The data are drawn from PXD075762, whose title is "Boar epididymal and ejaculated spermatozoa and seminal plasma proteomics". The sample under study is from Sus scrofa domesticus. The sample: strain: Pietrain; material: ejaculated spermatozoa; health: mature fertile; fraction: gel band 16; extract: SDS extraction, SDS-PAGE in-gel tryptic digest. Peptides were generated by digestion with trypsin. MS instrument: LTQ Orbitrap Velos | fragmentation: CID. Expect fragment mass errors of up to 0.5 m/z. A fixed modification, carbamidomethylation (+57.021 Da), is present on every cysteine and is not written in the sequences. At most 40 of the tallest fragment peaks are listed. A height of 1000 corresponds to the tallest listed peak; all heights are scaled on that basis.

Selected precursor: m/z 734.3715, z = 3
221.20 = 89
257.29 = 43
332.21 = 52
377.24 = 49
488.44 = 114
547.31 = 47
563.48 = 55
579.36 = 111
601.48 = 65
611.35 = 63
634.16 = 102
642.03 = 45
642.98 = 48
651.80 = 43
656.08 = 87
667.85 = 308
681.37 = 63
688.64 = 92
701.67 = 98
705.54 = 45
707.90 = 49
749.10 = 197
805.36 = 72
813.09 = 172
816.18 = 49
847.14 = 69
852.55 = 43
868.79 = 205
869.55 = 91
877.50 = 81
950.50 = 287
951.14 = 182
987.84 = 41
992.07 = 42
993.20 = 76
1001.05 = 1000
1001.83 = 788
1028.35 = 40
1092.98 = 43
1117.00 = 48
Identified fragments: y4 at 488.44; y5 at 601.48; y10++ at 611.35; y12++ at 749.10; y13++ at 813.09; y15+++ at 634.16; y16++ at 1001.05; y16+++ at 667.85; b6 at 705.54; b7 at 852.55; y16-H2O++ at 992.07
Potential peptides:
  TVTFQQFQEAM(diox)KELGQKR	0.85
Precursor error: -0.9 ppm | Explained intensity: 41% | Backbone bonds with an ion: 8 of 17 | Protein's organism: Sus scrofa | Order taken from the database: T1-V2, F4-Q5, E9-E13, G15-R18